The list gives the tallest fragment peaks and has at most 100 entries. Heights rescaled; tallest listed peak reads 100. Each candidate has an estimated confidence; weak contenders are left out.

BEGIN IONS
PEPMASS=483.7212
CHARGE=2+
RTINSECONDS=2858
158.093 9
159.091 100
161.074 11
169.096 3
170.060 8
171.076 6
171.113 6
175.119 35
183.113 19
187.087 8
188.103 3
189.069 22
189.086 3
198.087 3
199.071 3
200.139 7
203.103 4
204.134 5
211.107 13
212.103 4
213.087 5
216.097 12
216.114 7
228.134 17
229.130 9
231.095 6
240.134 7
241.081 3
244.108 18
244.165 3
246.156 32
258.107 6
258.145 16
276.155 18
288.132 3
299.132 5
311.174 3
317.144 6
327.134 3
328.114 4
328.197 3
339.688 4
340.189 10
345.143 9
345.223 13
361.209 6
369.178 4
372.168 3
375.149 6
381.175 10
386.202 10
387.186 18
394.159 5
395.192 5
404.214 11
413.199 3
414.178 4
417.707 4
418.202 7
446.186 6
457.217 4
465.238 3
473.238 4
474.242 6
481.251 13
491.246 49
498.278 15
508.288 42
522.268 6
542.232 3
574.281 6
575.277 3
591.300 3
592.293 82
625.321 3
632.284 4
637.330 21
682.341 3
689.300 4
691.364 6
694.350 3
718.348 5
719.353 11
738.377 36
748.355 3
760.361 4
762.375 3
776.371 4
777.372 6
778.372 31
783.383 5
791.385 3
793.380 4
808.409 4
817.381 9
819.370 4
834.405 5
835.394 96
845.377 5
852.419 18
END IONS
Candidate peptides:
#1 MGWTSQEK: very strong
Modified residues: none | Chemical formula: C41H63N11O14S | Calculated monoisotopic mass: 965.4277 Da | Precursor error: +0.2 ppm | Bond coverage: 6 of 7 | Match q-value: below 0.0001 | Protein: Malate dehydrogenase (mdh, Q5LXE1) | Protein positions: 200-207 | Species: Ruegeria pomeroyi | Precursor neutral mass: 965.428 Da | Stretches of unproven order: E7-K8
Interpreted peaks: W immonium (159.091), a2 (161.074), int(TS-H2O) (171.076), int(SQ-CO) (188.103), b2 (189.069), int(TS) (189.086), int(SQ-H2O) (198.087), int(SQ) (216.097), int(GW-CO) (216.114), int(GW) (244.108), int(QE) (258.107), y2-H2O (258.145), y2 (276.155), int(WT) (288.132), int(TSQ) (317.144), int(SQE) (345.143), b3 (375.149), y6-NH3(2+) (381.175), y3-H2O (386.202), y3-NH3 (387.186), y3 (404.214), y7(2+) (418.202), int(TSQE) (446.186), y4-H2O (473.238), y4 (491.246), y5-H2O (574.281), y5 (592.293), y6-H2O (760.361), y6 (778.372), y7-H2O (817.381), y7 (835.394)
Another precursor seems to contribute: LNTEYVAR/2 at m/z 483.26, with y1 (175.119), b2 (228.134), y2 (246.156), y3 (345.223), y4 (508.288), y5 (637.330), y6 (738.377), y7 (852.419)

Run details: The study covers Alteromonas macleodii and Ruegeria pomeroyi DSS-3. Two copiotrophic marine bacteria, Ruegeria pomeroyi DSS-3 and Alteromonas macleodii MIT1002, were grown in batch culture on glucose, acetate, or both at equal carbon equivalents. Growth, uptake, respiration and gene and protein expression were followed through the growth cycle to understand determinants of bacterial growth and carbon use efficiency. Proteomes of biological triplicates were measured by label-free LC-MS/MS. The sample: strain: DSS-3; material: cells; medium: acetate. Protease: trypsin. Source instrument: Orbitrap Fusion.